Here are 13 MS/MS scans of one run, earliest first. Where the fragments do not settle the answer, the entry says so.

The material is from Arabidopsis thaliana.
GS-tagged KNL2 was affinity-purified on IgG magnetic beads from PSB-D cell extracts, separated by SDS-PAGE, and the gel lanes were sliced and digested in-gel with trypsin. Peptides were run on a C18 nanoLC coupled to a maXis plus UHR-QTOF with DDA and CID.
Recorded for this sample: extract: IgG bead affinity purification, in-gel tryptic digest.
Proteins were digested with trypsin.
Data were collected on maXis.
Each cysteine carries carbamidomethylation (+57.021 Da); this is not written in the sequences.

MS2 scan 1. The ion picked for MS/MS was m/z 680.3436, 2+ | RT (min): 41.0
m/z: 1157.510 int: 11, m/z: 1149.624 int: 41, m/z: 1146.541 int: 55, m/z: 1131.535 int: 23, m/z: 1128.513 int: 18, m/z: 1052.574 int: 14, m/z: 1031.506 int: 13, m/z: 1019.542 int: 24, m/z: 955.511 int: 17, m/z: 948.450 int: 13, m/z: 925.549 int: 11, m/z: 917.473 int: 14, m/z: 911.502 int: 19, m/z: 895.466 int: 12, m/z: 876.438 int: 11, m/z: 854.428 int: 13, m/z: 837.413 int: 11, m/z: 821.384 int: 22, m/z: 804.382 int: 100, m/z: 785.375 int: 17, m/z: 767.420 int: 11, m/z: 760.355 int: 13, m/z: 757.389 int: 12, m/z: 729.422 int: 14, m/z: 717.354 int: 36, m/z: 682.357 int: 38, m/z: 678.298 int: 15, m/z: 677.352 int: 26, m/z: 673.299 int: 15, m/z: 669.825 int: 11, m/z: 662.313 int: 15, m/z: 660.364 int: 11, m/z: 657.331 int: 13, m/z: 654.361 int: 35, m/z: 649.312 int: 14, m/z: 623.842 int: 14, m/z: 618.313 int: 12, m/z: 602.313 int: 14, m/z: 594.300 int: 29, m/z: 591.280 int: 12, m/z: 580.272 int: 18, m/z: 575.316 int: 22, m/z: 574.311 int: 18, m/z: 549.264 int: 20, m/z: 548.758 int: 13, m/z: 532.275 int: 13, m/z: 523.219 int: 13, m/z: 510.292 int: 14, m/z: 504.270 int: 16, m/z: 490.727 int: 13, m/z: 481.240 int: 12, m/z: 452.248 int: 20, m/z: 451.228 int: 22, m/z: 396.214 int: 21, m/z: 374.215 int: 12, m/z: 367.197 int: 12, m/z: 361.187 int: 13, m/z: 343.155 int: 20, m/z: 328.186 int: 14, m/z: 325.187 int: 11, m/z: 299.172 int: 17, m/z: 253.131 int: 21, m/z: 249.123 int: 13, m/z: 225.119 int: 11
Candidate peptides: no reliable match
Observed mass: 1358.673 Da

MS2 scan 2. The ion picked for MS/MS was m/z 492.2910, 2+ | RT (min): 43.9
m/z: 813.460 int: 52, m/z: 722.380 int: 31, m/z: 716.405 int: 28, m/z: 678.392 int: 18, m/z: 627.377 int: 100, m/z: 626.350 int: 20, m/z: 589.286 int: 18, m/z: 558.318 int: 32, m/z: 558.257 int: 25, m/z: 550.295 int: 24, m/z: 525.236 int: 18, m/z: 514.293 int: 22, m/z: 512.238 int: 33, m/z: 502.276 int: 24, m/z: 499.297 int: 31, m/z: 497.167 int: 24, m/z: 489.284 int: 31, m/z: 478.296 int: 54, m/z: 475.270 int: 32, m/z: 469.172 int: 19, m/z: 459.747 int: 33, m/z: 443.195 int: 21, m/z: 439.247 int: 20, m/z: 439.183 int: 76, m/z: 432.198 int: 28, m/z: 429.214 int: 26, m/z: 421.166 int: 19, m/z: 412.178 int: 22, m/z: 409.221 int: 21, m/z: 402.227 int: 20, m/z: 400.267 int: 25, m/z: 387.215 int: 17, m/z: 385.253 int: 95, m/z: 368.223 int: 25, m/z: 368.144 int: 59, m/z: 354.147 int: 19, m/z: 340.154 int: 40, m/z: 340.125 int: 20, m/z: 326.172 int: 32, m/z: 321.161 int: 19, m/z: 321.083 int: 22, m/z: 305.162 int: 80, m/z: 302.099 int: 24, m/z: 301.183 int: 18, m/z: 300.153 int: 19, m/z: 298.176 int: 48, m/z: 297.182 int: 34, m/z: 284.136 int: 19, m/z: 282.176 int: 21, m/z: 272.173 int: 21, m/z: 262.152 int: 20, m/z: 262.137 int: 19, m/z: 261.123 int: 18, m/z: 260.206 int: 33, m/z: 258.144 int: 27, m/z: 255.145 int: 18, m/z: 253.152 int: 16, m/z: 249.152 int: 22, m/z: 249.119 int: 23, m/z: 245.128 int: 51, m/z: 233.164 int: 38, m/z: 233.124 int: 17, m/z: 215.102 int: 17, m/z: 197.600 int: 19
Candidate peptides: no reliable match
Observed mass: 982.567 Da

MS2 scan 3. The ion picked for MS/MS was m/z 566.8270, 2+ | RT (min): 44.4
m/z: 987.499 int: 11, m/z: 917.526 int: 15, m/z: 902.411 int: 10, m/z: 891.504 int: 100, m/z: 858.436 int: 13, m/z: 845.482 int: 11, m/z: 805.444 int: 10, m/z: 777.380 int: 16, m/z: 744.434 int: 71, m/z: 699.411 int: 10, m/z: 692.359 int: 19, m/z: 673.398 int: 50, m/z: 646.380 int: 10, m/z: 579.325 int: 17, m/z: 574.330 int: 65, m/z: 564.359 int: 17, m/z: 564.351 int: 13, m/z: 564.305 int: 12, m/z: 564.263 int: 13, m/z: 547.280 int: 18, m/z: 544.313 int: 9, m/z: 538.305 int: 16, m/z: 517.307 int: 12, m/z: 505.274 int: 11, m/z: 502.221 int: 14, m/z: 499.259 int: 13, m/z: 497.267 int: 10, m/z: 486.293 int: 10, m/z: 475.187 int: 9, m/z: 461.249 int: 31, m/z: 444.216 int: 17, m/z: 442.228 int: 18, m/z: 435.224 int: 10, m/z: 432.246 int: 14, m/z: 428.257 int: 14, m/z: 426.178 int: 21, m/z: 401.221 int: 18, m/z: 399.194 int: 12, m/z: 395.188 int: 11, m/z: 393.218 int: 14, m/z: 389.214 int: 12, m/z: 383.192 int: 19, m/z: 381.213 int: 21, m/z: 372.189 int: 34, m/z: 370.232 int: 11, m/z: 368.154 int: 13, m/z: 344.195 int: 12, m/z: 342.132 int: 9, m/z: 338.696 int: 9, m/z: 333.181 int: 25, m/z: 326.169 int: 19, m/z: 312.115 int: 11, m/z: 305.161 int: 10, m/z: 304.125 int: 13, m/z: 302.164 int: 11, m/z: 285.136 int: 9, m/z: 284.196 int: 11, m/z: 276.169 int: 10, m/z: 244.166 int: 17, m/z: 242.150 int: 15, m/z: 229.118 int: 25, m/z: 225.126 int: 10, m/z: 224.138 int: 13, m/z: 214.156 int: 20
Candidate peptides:
1. QLFAVLQSAR [95%]
Intensity explained: 39%
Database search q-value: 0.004
Observed mass: 1131.639 Da
Fragment annotation:
  891.504 y8
  744.434 y7
  574.330 y5
  673.398 y6
  372.189 b3-NH3
  461.249 y4
  214.156 a2
  444.216 y4-NH3
  242.150 b2
  224.138 b2-H2O
  389.214 b3
  284.196 AVL internal
  225.126 b2-NH3

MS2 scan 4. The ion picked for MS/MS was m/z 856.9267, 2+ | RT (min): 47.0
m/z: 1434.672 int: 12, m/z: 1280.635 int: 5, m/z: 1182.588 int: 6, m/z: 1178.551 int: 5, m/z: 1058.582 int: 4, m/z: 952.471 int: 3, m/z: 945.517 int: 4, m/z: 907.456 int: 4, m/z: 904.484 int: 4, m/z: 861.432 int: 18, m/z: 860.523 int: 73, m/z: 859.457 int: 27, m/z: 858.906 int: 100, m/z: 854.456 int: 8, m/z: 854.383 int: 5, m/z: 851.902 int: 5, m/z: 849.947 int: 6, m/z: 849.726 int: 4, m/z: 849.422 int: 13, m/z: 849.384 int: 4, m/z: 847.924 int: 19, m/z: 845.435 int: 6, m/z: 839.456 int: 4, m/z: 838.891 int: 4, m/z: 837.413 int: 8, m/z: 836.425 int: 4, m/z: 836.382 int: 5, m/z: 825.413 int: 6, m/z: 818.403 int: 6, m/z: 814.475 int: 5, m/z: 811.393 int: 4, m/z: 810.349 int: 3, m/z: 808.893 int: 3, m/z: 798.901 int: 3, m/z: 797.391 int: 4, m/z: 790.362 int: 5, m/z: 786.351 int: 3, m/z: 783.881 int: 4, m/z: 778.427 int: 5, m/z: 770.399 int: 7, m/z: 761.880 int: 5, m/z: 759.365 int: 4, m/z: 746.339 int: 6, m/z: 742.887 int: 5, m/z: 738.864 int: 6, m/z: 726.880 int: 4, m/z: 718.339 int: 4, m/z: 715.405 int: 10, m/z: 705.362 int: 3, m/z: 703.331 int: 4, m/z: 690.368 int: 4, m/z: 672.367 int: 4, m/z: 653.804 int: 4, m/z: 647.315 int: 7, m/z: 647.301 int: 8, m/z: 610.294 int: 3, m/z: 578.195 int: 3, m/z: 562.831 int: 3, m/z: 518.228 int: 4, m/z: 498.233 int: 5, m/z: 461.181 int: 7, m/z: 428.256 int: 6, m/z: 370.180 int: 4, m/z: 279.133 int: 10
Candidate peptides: unknown
Observed mass: 1711.839 Da

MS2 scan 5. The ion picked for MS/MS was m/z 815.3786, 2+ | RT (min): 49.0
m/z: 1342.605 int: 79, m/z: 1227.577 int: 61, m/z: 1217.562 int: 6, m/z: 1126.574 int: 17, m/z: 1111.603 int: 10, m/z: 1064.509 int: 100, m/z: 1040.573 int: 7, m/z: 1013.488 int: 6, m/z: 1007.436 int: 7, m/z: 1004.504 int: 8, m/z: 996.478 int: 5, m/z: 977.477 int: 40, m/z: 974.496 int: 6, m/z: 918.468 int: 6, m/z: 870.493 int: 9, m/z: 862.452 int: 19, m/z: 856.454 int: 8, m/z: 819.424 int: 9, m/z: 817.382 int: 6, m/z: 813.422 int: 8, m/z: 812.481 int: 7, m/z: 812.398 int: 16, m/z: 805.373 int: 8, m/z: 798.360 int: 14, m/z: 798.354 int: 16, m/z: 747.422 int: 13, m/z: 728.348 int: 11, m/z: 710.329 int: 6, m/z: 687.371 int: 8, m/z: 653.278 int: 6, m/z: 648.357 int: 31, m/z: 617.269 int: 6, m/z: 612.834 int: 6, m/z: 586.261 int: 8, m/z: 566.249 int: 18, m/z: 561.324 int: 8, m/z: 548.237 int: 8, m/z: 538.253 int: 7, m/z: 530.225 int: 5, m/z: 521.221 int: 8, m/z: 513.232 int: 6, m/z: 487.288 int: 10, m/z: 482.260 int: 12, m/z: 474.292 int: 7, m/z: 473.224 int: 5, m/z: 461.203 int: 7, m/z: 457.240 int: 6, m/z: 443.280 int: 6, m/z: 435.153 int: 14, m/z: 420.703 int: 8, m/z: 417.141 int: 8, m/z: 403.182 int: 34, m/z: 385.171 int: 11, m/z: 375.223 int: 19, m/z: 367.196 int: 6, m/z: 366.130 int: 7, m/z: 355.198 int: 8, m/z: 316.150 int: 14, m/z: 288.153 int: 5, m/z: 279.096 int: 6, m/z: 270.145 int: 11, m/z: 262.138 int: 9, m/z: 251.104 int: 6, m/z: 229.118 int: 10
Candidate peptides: unknown
Observed mass: 1628.743 Da

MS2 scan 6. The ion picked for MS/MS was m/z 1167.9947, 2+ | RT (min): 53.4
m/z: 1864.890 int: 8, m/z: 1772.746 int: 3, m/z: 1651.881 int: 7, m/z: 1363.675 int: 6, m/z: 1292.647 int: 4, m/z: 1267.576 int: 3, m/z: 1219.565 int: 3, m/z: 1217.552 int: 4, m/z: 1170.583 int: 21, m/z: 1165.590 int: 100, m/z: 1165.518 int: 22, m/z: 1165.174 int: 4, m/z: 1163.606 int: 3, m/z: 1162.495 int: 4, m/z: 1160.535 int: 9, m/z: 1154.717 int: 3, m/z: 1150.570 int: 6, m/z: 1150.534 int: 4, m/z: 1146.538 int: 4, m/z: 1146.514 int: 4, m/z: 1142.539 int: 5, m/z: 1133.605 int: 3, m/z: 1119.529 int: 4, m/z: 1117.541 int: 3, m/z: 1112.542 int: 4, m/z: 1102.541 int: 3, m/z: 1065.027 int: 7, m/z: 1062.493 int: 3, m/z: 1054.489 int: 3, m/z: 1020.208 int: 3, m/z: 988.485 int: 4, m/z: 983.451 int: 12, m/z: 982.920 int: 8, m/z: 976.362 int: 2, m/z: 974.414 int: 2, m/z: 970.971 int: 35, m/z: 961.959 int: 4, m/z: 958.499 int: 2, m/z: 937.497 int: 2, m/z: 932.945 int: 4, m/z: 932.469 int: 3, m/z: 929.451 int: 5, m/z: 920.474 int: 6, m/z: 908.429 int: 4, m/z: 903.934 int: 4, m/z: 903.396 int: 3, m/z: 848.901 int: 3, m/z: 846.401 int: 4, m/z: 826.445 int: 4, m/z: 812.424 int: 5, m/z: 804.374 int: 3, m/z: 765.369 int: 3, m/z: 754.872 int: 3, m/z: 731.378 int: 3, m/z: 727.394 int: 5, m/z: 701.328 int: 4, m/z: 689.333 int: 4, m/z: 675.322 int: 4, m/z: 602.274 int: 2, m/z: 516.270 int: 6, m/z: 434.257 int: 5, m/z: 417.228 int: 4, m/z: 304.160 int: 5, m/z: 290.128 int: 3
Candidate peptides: none found
Observed mass: 2333.975 Da

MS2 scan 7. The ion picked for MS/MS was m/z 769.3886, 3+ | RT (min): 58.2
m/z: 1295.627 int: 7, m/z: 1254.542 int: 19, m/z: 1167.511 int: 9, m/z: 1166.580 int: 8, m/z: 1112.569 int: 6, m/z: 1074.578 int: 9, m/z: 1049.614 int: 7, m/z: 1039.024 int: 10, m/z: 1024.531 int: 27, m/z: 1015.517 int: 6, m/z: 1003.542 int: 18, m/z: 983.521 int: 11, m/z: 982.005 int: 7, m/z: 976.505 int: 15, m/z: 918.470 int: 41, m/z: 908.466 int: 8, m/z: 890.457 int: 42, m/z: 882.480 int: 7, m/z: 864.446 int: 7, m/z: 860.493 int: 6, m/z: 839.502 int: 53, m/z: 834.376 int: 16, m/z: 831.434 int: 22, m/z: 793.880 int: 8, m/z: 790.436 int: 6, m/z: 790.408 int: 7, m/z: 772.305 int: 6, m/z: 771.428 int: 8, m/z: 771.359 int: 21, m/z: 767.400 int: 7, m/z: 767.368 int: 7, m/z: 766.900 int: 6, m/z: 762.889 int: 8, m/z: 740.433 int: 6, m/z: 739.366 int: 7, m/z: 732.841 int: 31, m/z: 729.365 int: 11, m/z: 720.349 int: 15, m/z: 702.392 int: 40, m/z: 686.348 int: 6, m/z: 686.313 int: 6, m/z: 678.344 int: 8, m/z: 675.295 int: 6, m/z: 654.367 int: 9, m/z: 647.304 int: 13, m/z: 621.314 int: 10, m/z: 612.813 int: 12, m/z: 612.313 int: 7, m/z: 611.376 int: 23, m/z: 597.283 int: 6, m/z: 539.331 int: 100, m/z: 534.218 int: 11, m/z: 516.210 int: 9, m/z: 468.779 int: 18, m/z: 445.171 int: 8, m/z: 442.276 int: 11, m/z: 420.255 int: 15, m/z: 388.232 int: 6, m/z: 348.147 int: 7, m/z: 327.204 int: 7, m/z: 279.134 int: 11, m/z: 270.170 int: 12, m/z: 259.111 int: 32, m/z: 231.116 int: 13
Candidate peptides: unassigned
Observed mass: 2305.144 Da

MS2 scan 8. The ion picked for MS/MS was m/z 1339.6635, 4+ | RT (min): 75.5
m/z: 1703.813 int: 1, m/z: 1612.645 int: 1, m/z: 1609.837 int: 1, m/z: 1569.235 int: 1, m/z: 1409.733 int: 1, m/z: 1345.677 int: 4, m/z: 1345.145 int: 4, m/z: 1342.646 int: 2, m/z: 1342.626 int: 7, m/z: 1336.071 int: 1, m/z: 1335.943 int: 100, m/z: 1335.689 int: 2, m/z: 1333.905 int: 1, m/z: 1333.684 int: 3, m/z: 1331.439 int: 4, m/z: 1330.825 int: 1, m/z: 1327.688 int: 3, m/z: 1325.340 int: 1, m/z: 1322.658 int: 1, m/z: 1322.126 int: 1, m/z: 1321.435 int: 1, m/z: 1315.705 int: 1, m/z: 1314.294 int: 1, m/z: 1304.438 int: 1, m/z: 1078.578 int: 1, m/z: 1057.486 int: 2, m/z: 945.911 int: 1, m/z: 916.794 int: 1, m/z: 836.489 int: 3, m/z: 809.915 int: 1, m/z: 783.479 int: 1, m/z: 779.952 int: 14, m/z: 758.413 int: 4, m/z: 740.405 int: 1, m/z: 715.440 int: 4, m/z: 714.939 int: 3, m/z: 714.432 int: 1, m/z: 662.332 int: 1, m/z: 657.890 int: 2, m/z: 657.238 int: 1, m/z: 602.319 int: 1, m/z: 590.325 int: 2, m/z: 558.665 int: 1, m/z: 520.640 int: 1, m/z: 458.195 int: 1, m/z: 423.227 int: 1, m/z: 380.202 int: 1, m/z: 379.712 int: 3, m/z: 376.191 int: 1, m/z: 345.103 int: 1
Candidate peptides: none found
Observed mass: 5354.625 Da

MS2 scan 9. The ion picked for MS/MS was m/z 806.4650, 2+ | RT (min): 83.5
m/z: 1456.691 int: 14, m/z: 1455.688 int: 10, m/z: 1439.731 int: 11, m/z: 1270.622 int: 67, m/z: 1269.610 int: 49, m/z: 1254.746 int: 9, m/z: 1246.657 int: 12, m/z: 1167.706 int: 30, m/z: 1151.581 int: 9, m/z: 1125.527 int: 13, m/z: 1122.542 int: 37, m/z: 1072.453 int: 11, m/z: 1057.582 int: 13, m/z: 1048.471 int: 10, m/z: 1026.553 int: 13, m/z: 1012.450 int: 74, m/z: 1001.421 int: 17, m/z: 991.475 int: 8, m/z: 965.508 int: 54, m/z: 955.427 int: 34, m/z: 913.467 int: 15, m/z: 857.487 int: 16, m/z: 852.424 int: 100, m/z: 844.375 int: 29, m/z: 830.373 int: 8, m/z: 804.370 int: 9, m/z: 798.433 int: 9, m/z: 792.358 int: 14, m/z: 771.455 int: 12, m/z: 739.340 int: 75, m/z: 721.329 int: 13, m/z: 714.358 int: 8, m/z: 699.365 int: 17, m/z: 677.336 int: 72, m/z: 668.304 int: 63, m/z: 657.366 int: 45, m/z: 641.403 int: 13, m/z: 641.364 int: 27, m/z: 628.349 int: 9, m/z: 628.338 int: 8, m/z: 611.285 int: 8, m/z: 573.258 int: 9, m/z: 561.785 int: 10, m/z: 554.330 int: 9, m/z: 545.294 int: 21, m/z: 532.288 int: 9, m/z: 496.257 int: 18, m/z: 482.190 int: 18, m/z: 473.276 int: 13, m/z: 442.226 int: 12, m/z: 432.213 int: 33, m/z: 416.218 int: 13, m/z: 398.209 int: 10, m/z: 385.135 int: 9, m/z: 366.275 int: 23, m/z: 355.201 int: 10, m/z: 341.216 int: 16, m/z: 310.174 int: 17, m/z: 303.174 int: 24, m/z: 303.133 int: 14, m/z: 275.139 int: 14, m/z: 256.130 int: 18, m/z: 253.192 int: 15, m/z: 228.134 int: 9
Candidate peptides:
1. ALLEKDQLRIEQR [50%]
Observed mass: 1610.915 Da
Fragment annotation:
  432.213 y3
  303.174 y2
  545.294 y4
  1057.582 y8
  798.433 b7
Probable second peptide in the scan: IPVPFSPPDGDFWLLAGDWYK (3+, m/z 807.40): y2 310.174, b5 554.330, b6 641.364, b11 1122.542, y9 1151.581, b12 1269.610, b13 1455.688

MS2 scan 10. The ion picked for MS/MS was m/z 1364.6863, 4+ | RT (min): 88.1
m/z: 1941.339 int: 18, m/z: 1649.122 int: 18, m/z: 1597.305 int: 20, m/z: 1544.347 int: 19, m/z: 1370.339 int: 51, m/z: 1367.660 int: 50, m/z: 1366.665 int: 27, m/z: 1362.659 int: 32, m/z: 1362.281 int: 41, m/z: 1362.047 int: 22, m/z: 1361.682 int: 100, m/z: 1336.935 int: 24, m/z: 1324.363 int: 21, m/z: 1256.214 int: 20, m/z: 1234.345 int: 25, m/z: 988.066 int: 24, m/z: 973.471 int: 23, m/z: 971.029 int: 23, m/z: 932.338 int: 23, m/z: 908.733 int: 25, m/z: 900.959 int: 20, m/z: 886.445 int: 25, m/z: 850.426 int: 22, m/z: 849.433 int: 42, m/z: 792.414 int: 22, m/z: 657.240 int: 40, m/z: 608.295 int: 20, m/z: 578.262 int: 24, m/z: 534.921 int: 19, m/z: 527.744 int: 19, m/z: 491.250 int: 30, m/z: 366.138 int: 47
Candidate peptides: unassigned
Observed mass: 5454.716 Da

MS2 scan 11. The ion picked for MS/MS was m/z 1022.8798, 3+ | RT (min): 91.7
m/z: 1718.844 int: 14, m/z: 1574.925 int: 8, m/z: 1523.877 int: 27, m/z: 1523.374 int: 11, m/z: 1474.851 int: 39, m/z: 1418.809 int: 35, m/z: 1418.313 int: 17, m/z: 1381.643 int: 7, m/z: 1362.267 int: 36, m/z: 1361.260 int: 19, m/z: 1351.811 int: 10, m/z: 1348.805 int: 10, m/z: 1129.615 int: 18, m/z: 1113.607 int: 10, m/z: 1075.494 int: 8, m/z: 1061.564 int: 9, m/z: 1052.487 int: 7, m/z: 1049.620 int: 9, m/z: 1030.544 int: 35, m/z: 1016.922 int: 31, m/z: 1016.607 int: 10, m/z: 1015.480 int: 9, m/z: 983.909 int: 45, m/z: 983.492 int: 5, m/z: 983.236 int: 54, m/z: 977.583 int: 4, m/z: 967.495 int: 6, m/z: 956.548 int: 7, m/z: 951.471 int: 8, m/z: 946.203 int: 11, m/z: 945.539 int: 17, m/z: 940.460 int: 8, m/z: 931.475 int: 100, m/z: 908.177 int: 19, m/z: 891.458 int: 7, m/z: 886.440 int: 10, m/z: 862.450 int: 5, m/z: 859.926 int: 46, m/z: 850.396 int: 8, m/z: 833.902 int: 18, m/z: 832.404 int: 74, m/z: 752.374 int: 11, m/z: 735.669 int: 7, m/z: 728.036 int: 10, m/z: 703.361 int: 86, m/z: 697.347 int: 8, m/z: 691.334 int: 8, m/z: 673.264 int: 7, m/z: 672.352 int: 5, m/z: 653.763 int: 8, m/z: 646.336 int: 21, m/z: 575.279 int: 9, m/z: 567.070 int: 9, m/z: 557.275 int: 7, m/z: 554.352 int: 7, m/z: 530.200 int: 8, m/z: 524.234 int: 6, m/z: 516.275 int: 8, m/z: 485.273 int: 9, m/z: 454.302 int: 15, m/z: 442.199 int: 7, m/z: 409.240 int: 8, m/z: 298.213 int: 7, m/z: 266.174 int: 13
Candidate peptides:
1. NILIGVLNQLQAAPEQVVEDLGWDYIR [25%]
Observed mass: 3065.618 Da
Fragment annotation:
  859.926 y14++
  454.302 b4
  1718.844 y14
  752.374 y5
  1348.805 b13
  886.440 y15-H2O++

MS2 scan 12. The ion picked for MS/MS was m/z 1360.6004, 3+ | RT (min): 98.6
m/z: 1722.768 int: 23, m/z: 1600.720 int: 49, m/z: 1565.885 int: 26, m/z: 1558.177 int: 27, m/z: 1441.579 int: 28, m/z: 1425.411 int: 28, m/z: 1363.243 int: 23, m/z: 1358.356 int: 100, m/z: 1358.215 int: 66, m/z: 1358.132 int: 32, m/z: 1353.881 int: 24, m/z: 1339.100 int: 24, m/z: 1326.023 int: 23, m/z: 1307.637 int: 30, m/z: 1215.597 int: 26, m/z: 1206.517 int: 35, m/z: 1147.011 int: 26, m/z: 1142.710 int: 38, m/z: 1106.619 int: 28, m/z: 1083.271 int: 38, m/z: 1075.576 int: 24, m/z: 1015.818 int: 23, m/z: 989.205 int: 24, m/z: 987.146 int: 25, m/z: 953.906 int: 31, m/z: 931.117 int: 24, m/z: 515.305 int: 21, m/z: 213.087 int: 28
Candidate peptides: unidentified
Observed mass: 4078.779 Da

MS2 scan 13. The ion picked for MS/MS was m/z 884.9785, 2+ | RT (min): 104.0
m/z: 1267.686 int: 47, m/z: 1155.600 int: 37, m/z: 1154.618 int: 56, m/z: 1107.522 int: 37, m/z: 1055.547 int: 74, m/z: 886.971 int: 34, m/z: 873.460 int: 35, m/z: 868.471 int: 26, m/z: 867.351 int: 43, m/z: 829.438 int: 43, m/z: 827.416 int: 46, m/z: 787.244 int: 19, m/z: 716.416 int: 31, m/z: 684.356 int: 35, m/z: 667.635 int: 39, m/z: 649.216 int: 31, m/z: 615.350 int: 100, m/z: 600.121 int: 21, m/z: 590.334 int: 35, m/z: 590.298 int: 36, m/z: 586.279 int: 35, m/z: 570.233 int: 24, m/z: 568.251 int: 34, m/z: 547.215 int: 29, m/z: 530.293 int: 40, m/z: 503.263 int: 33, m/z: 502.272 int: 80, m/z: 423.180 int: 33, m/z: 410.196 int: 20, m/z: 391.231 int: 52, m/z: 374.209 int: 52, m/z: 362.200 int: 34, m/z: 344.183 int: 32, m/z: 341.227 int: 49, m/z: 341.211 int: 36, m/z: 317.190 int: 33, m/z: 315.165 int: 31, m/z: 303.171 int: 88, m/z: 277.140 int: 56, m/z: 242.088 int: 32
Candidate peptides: unidentified
Observed mass: 1767.942 Da